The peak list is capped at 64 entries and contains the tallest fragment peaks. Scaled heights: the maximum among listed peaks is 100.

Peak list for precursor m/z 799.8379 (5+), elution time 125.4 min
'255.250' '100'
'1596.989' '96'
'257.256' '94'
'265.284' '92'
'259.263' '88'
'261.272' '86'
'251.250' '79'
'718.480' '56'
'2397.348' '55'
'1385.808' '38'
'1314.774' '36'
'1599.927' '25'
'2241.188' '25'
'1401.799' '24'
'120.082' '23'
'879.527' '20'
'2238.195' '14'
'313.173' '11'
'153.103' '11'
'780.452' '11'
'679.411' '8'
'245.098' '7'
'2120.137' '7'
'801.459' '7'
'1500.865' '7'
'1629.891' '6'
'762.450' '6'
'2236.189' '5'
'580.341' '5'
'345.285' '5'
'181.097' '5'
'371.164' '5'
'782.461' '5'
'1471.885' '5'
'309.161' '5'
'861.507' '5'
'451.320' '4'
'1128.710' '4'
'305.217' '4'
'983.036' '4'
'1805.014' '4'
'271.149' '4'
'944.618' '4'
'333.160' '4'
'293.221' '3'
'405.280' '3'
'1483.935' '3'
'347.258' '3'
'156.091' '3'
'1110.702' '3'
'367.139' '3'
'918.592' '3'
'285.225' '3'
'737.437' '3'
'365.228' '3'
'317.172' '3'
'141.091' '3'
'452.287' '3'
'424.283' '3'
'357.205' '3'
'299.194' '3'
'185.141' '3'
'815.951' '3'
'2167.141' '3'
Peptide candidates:
* (tmtpro)-RVIISAPSADAPM(ox)FVMGVNQDK(tmtpro)YDNSLK(tmtpro) | 85%
* anything else | 15%
Modified residues: a TMTpro tag on the N-terminus, oxidation on M13, a TMTpro tag on K22 and a TMTpro tag on K28; Elemental formula: C158[13C]21H291N39[15N]6O52S2; Monoisotopic mass: 3994.1478 Da; Precursor error: +1.3 ppm; Backbone bonds with an ion: 7 of 27; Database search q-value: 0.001; Observed mass: 3994.153 Da; Stretches of unproven order: R1-A6, P7-S8, A9-D10, P12-M13, F14-V15, M16-L27
Fragment ions: 120.082 F immonium, 305.217 cleaved tag, 451.320 y1, 944.618 b6, 1110.702 b8-H2O, 1128.710 b8, 1314.774 b10, 1385.808 b11, 1629.891 b13, 2120.137 y13
Another precursor seems to contribute: (tmtpro)-FQVTVPGIK(tmtpro)/2 at m/z 799.00, with 580.341 b2, 679.411 b3, 718.480 y4, 879.527 b5, 918.592 y6

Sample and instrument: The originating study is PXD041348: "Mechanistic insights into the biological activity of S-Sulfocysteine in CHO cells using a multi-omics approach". The sample was sourced from Cricetulus griseus. Sample conditions: run type: fraction series; strain: CHO-K1 GS; material: cells; extract: tryptic peptides, high pH reversed-phase fraction; fraction: fraction 4. Proteins were subjected to digestion with trypsin. The experiment used timsTOF Pro as its mass spectrometer.